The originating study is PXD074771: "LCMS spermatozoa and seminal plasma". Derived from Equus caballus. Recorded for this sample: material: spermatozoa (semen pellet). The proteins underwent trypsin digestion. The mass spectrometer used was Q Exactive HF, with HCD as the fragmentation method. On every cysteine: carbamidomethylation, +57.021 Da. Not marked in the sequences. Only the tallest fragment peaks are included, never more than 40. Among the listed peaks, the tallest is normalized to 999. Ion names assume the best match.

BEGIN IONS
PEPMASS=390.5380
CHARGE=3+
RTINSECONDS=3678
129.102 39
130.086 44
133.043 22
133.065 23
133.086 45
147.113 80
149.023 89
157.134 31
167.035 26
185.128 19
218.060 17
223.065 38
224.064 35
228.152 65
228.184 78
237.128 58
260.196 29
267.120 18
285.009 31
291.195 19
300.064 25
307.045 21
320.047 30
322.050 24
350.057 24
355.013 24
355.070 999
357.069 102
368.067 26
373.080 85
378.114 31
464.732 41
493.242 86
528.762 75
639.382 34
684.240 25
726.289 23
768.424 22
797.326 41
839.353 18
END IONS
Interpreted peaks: y1-H2O at 129.10, y1-NH3 at 130.09, imm. C(cam) at 133.04, y1 at 147.11, a2 at 157.13, b2 at 185.13, y2 at 260.20, y7^2 at 464.73, y8^2 at 493.24, y9^2 at 528.76, y5 at 639.38, y6 at 768.42, b7 at 797.33
Peptide matches:
1. IAGCEHELLK	confident
Chemical formula: C50H84N14O16S | Calculated monoisotopic mass: 1168.5910 Da | Error: +1.0 ppm | Cleavages seen: 8 of 9 | Neutral mass: 1168.592 Da